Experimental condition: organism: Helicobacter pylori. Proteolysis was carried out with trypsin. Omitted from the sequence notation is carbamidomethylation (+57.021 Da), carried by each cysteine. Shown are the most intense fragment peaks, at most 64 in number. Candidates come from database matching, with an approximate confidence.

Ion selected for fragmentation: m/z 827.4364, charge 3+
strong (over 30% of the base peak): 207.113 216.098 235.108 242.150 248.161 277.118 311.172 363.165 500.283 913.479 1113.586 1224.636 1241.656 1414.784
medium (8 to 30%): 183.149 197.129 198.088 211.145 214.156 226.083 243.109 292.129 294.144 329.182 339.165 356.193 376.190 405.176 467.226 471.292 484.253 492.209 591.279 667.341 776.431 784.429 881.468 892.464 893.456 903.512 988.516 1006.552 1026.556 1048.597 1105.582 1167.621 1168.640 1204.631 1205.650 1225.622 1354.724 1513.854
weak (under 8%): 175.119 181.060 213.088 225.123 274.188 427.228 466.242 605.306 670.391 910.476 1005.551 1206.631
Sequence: AYQISQFEVPIVSDGKLEIDTK (fairly confident)
Modified residues: none
Elemental formula: C112H178N26O37
Precursor mass error: +1.1 ppm
Share of listed intensity explained: 38%
Bonds covered: 10 of 21
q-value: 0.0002
Protein: Aspartyl/glutamyl-tRNA(Asn/Gln) amidotransferase subunit B (gatB, O25372)
Protein positions: 89-110
Taxon: Helicobacter pylori
Neutral mass: 2479.287 Da
Peak labels:
- 207.113: a2
- 235.108: b2
- 248.161: y2
- 311.172: internal QIS-H2O
- 329.182: internal QIS
- 363.165: b3
- 376.190: internal FEV
- 405.176: internal QFE
- 492.209: internal SQFE
- 605.306: y5
- 903.512: y8
- 1105.582: y10
- 1167.621: b21++
- 1204.631: y11
- 1205.650: y11 13C
- 1414.784: y13
- 1513.854: y14